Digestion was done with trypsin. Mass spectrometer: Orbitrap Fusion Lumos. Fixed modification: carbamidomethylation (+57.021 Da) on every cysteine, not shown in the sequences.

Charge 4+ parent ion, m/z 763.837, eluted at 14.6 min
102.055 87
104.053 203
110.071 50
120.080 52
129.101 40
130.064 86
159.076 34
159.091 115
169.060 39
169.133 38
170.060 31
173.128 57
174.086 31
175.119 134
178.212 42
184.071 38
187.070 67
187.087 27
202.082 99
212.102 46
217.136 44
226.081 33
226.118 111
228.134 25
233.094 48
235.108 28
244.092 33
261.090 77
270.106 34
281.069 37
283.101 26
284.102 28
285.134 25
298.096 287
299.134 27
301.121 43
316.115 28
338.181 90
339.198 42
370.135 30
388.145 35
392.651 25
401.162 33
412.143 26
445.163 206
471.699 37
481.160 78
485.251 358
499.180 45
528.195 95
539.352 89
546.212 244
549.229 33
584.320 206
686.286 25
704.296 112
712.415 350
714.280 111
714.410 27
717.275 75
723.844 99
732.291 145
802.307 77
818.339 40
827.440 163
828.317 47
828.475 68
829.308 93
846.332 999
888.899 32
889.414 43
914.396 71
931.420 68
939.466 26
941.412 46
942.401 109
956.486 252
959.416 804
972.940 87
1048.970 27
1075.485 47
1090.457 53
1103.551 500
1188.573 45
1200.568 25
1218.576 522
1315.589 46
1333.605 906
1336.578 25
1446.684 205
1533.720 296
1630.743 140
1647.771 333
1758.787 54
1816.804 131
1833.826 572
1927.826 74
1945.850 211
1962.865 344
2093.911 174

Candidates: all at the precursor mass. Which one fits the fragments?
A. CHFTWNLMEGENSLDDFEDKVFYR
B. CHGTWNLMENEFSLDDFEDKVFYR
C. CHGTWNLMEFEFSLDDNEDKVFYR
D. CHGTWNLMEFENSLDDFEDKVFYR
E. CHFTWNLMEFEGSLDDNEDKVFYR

The answer is A, CHFTWNLMEGENSLDDFEDKVFYR. b and y ions matched: 25 for A, 14 for B, 10 for C, 16 for D and 17 for E.

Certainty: 98%
Peak annotations: imm(E) (102.06) | imm(M) (104.05) | imm(H) (110.07) | imm(F) (120.08) | int EG-CO (159.08) | imm(W) (159.09) | int EG-H2O (169.06) | int NS-CO (174.09) | y1 (175.12) | int NS-H2O (184.07) | int EG (187.07) | int NS (202.08) | int EN-H2O (226.08) | int NL (228.13) | int ME-CO (233.09) | int EN (244.09) | int ME (261.09) | int HF (285.13) | b2 (298.10) | int EGE (316.12) | y2 (338.18) | int GENS (388.15) | b3 (445.16) | b7-NH3^2 (471.70) | y3 (485.25) | b4-H2O (528.20) | b4 (546.21) | y4 (584.32) | a5 (704.30) | y5 (712.42) | b5-H2O (714.28) | y11^2 (723.84) | b5 (732.29) | a6 (818.34) | y6 (827.44) | b6-H2O (828.32) | b6-NH3 (829.31) | b6 (846.33) | y14^2 (888.90) | a7 (931.42) | b7-H2O (941.41) | y7 (956.49) | b7 (959.42) | y16-H2O^2 (972.94) | b8 (1090.46) | y8 (1103.55) | y9-H2O (1200.57) | y9 (1218.58) | y10-H2O (1315.59) | y10 (1333.61) | y11 (1446.68) | y12 (1533.72) | y13-NH3 (1630.74) | y13 (1647.77) | y14-H2O (1758.79) | y15-NH3 (1816.80) | y15 (1833.83) | y16-NH3 (1945.85) | y16 (1962.87) | y17 (2093.91)